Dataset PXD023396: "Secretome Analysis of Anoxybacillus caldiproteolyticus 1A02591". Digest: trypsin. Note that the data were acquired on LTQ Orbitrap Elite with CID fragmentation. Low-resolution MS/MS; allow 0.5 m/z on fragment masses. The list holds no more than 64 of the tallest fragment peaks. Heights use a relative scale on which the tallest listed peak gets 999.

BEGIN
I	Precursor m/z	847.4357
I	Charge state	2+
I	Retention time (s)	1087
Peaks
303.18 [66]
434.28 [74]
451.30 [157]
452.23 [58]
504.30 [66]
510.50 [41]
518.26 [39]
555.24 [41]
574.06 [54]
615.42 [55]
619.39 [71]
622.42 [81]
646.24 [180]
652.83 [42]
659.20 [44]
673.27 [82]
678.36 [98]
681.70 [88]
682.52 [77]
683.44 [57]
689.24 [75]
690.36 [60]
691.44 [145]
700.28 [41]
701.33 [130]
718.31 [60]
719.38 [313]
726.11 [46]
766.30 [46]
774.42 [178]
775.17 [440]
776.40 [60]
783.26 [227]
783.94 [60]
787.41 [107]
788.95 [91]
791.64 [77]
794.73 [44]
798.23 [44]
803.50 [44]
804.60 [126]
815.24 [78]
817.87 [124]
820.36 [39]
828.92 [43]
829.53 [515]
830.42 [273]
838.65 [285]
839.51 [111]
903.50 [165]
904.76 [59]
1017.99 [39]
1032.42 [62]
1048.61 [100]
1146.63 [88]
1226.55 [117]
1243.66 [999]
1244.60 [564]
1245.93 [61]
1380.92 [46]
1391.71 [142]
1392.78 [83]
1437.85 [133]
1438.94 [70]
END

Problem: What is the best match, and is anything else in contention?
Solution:
#1 KQGHPNEKETLEGAR | 99%

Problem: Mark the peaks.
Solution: y3 = 303.18; y6 = 646.24; y7 = 775.17; y8 = 903.50; y9 = 1032.42; y10 = 1146.63; y10++ = 574.06; y11 = 1243.66; y11++ = 622.42; y13 = 1437.85; y13++ = 719.38; b4 = 451.30; b9 = 1048.61; b12 = 1391.71; y11-NH3 = 1226.55; b4-NH3 = 434.28; b7-NH3 or y14-H2O++ = 774.42; precursor-H2O++ = 838.65; y11 isotope = 1244.60; b12 isotope = 1392.78; y13 isotope = 1438.94

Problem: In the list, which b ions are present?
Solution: b4, b9 and b12.

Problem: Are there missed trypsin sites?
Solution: The chain stayed uncut after K1 and K8, which makes 2.